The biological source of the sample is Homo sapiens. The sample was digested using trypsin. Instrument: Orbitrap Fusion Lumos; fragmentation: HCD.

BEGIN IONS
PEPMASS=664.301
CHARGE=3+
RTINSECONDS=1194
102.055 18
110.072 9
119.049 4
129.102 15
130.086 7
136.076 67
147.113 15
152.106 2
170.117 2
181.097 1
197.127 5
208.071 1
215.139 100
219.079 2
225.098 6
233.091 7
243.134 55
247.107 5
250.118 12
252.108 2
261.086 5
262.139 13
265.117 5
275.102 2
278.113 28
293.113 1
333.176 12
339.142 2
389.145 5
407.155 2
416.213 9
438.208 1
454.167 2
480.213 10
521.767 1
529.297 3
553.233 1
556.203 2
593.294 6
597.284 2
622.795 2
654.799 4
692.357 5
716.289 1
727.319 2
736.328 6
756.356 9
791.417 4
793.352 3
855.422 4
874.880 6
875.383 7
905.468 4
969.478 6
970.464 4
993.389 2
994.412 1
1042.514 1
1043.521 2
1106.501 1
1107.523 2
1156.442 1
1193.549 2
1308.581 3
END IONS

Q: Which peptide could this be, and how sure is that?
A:
#1 LEYNYN[+0.9840]SHNVYIM[+15.9949]ADK [0.90]
#2 LEYNYNSHN[+0.9840]VYIM[+15.9949]ADK [0.10]

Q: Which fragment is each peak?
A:
imm E: 102.055
imm H: 110.072
y1-H2O: 129.102
y1-NH3: 130.086
imm Y: 136.076
y1: 147.113
a2: 215.139
int. M[+15.9949]A: 219.079
int. SH: 225.098
b2: 243.134
int. YN-CO: 250.118
int. HN: 252.108
y2: 262.139
int. EY-CO: 265.117
int. EY-H2O: 275.102
int. YN: 278.113
int. EY: 293.113
y3: 333.176
int. SHN: 339.142
int. EYN-H2O: 389.145
int. EYN: 407.155
y4-CH4SO: 416.213
int. SHNV: 438.208
int. N[+0.9840]SHN: 454.167
y4: 480.213
y5-CH4SO: 529.297
int. YNYN[+0.9840]: 556.203
y5: 593.294
y10++: 597.284
y11-CH4SO++: 622.795
y11++: 654.799
y6-CH4SO: 692.357
y12-H2O++: 727.319
y12++: 736.328
y6: 756.356
y13++: 793.352
y7: 855.422
y14++: 874.880
y14++ 13C: 875.383
y8-CH4SO: 905.468
y8: 969.478
y10: 1193.549
y11: 1308.581

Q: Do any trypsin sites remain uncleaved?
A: There are none.